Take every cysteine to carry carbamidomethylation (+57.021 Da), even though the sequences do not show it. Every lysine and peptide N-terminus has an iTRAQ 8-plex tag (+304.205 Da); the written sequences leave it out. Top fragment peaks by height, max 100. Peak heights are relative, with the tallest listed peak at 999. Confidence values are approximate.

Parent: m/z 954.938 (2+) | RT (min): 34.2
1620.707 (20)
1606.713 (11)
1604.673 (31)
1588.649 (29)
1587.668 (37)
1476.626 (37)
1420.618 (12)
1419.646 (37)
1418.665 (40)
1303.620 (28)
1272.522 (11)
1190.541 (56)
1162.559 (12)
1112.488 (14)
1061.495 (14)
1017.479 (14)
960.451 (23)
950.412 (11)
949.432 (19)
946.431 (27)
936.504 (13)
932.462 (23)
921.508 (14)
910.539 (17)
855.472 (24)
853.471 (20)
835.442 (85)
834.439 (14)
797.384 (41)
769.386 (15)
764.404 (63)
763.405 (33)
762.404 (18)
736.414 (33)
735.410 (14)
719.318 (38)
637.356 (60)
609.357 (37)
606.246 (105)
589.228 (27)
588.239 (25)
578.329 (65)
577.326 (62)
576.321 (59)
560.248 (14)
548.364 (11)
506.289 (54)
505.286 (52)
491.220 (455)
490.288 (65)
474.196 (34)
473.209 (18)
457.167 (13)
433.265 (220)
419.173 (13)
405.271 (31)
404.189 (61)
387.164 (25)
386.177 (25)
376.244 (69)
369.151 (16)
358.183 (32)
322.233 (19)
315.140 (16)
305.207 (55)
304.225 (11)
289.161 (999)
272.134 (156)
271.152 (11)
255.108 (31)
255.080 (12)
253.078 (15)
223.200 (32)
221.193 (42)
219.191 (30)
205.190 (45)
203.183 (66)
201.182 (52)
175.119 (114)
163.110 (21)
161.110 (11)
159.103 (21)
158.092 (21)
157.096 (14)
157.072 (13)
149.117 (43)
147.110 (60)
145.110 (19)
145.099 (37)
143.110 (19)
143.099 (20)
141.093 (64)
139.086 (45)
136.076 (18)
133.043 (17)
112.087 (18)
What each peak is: 175.119 y1 +R, 289.161 y2 +N, 404.189 y3 +N[+0.9840], 491.220 y4 +S, 606.246 y5 +N[+0.9840], 719.318 y6 +I, 949.432 y8 +TE, 1112.488 y9 +Y, 1272.522 y10 +C, 1476.626 y12 +GF, 433.265 b1 +Q, 490.288 b2 +G, 637.356 b3 +F, 797.384 b4 +C, 960.451 b5 +Y, 1061.495 b6 +T, 1190.541 b7 +E, 1303.620 b8 +I, 1418.665 b9 +N[+0.9840], 1620.707 b11 +SN[+0.9840], 158.092 y1-NH3, 271.152 y2-H2O, 272.134 y2-NH3, 386.177 y3-H2O, 387.164 y3-NH3, 473.209 y4-H2O, 474.196 y4-NH3, 588.239 y5-H2O, 589.228 y5-NH3, 405.271 a1, 609.357 a3, 932.462 a5, 946.431 precursor-NH3^2+, 112.087 R-NH3 immonium, 133.043 C(cam) immonium, 136.076 Y immonium
Peptide: QGFCYTEIN[+0.9840]SN[+0.9840]NR
Match probability: 99%
Modified residues: deamidation on N9 and deamidation on N11 | Molecular formula: C73[13C]7H121N22[15N]O29S | Calculated monoisotopic mass: 1907.8626 Da | Matched intensity: 62% | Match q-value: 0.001 | From protein: Putative fibrillin-2-like (C7M84_002386, A0A3R7PW33) | Protein positions: 314-326 | Organism: Penaeus vannamei | Precursor neutral mass: 1907.861 Da | Stretches of unproven order: none

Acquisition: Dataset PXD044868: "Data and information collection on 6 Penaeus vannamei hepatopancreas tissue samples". Species: Penaeus vannamei. Conditions of this sample: material: hepatopancreas; treatment: white spot syndrome virus infection; time: 12 h post infection. Proteins were subjected to digestion with trypsin. The instrument in this experiment was Q Exactive HF.